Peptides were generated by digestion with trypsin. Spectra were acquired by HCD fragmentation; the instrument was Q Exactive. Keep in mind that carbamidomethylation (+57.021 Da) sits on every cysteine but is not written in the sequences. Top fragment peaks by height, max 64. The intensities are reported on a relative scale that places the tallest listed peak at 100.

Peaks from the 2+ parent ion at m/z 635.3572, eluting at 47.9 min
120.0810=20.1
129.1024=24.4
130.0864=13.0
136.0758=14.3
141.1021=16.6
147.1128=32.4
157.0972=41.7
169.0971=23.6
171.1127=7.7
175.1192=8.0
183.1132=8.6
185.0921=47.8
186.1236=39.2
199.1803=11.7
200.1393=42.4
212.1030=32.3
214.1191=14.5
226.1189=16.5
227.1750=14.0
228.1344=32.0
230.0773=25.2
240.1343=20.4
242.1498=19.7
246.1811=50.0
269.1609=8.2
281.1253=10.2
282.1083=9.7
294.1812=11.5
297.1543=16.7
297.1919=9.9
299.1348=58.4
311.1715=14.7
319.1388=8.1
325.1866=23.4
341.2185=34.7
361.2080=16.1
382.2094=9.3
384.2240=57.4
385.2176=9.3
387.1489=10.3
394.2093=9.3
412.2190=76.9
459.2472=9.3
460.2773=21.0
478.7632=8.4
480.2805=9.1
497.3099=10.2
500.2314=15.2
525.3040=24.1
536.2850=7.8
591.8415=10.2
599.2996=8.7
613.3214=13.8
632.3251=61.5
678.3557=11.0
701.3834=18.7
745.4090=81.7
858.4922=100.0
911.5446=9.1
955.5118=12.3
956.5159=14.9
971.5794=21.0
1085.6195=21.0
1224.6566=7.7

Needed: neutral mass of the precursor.
1268.700 Da, found by subtracting 1.00728 from the m/z and multiplying the difference by 2.

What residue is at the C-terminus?
K, lysine.

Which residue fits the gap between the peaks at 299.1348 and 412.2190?
The match is leucine or isoleucine (L/I): gap 113.0842, residue mass 113.0841.

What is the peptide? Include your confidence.
SPNIILGDVDVK (prob. 99%)

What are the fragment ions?
858.49: y8
745.41: y7
412.22: b4
632.33: y6
299.13: b3
384.22: a4
246.18: y2
185.09: b2
200.14: internal-NI-28
157.10: a2
341.22: internal-NII
147.11: y1
212.10: internal-PN
228.13: internal-NI
129.10: y1-18
525.30: b5
325.19: internal-PNI
971.58: y9
460.28: y4
1085.62: y10
361.21: y3
227.18: internal-II
130.09: y1-17
199.18: internal-II-28
387.15: internal-GDVD
497.31: a5
281.13: b3-18
591.84: y11^2
282.11: b3-17
394.21: b4-18
171.11: internal-LG

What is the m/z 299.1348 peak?
The peak at m/z 299.1348 comes from b3, that is, the first 3 residues (SPN), charge 1+.

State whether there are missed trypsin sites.
None present.

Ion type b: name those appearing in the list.
b2, b3, b4 and b5.

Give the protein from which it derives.
Aldehyde dehydrogenase domain-containing protein (PSYICH_LOCUS13987, A0A9P0GJC4), residues 285 to 296.